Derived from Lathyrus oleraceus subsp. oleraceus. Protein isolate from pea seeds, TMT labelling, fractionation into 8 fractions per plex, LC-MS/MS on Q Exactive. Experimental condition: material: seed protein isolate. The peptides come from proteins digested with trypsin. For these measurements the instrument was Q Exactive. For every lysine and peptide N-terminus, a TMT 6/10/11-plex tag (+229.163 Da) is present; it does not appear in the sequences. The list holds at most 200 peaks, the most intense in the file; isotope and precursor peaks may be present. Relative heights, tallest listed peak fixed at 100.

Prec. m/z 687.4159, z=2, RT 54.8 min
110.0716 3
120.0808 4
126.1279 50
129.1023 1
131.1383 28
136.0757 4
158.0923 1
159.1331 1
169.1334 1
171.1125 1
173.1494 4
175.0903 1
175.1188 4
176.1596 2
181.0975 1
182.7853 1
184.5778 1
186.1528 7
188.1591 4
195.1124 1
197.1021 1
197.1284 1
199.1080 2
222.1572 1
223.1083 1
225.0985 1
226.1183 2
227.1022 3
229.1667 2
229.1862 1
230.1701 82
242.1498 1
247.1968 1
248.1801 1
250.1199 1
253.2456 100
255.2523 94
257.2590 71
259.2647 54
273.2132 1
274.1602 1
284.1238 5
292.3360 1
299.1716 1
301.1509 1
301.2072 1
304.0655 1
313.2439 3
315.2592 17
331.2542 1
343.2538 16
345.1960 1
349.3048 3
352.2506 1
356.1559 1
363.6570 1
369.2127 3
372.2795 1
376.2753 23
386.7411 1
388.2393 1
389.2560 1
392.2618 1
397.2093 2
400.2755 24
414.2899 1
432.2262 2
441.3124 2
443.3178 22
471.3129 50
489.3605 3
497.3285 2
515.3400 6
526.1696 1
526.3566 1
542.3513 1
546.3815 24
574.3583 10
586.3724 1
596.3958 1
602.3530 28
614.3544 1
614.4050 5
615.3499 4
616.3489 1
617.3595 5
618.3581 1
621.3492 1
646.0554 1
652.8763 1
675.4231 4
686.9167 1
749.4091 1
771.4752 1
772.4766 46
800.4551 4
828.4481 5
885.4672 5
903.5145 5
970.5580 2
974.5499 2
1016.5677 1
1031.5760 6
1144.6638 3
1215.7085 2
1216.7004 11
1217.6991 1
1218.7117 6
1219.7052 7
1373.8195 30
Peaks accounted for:
230.1701  cleaved tag
471.3129  b(3)
126.1279  reporter ion
772.4766  y(5)
1373.8195  p
602.3530  b(4)
131.1383  reporter ion
400.2755  b(2)
546.3815  y(3)
376.2753  y(1)
443.3178  a(3)
315.2592  a(1)
343.2538  b(1)
574.3583  a(4)
1031.5760  y(8)
828.4481  b(6)
284.1238  int. PEG
903.5145  y(6)
885.4672  b(7)
800.4551  a(6)
675.4231  y(4)
489.3605  y(2)
397.2093  int. PEGL
974.5499  y(7)
386.7411  y(5)^2
372.2795  a(2)
ID: LGAMPEGLK
Confidence: 99%
Molecular formula: C56[13C]8H110N12[15N]2O16S
Theoretical neutral mass: 1372.8154 Da
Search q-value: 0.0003
From protein: Hsp70-Hsp90 organizing protein 2 (KIW84_025240, A0A9D4YIN8)
Protein positions: 438-446
Taxon: Pisum sativum